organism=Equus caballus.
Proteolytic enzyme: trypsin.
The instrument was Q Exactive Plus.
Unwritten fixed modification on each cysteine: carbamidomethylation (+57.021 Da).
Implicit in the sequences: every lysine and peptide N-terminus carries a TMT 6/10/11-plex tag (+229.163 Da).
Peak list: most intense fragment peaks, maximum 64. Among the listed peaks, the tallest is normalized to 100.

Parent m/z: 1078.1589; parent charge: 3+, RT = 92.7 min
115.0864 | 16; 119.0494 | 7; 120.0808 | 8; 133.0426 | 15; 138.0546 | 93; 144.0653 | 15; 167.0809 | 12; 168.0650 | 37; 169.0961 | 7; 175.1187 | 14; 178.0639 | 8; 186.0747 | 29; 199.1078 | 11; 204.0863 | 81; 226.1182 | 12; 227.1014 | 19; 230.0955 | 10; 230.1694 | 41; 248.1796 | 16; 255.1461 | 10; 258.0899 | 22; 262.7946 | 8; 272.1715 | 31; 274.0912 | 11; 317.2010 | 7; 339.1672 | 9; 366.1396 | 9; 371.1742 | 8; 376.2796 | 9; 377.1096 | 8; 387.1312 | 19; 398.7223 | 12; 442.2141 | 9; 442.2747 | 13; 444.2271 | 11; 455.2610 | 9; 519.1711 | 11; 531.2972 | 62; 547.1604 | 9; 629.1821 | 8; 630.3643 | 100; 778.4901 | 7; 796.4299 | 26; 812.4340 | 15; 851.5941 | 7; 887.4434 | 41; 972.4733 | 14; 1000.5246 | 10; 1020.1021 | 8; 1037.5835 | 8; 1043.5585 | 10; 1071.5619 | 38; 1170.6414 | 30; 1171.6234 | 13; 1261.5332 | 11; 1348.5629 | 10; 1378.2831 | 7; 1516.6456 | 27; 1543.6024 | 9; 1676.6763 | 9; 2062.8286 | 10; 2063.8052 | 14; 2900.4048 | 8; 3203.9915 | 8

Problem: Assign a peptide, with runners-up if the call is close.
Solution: SVDVPCIAVPECCPASCECPLCGLPR
Posterior probability: 99%

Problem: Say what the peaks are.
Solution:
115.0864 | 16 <?>; 119.0494 | 7 <?>; 120.0808 | 8 <?>; 133.0426 | 15 <imm. C(cam)>; 138.0546 | 93 <?>; 144.0653 | 15 <?>; 167.0809 | 12 <?>; 168.0650 | 37 <?>; 169.0961 | 7 <?>; 175.1187 | 14 <y1>; 178.0639 | 8 <?>; 186.0747 | 29 <?>; 199.1078 | 11 <?>; 204.0863 | 81 <?>; 226.1182 | 12 <?>; 227.1014 | 19 <?>; 230.0955 | 10 <?>; 230.1694 | 41 <cleaved tag>; 248.1796 | 16 <?>; 255.1461 | 10 <y2-NH3>; 258.0899 | 22 <?>; 262.7946 | 8 <?>; 272.1715 | 31 <y2>; 274.0912 | 11 <?>; 317.2010 | 7 <b1>; 339.1672 | 9 <?>; 366.1396 | 9 <?>; 371.1742 | 8 <int(PCI)>; 376.2796 | 9 <?>; 377.1096 | 8 <int(SCE)>; 387.1312 | 19 <int(PEC)>; 398.7223 | 12 <?>; 442.2141 | 9 <?>; 442.2747 | 13 <y4>; 444.2271 | 11 <int(CIAV)>; 455.2610 | 9 <?>; 519.1711 | 11 <?>; 531.2972 | 62 <b3>; 547.1604 | 9 <int(PECC)>; 629.1821 | 8 <?>; 630.3643 | 100 <b4>; 778.4901 | 7 <?>; 796.4299 | 26 <?>; 812.4340 | 15 <y7>; 851.5941 | 7 <?>; 887.4434 | 41 <b6>; 972.4733 | 14 <y8>; 1000.5246 | 10 <b7>; 1020.1021 | 8 <?>; 1037.5835 | 8 <?>; 1043.5585 | 10 <?>; 1071.5619 | 38 <b8>; 1170.6414 | 30 <b9>; 1171.6234 | 13 <?>; 1261.5332 | 11 <y10>; 1348.5629 | 10 <y11>; 1378.2831 | 7 <?>; 1516.6456 | 27 <y13>; 1543.6024 | 9 <?>; 1676.6763 | 9 <y14>; 2062.8286 | 10 <y17>; 2063.8052 | 14 <?>; 2900.4048 | 8 <?>; 3203.9915 | 8 <?>

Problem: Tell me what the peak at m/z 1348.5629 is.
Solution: The m/z 1348.5629 peak is y11, meaning the last 11 residues (SCECPLCGLPR), charge 1+.

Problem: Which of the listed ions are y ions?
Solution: y1, y2, y4, y7, y8, y10, y11, y13, y14 and y17.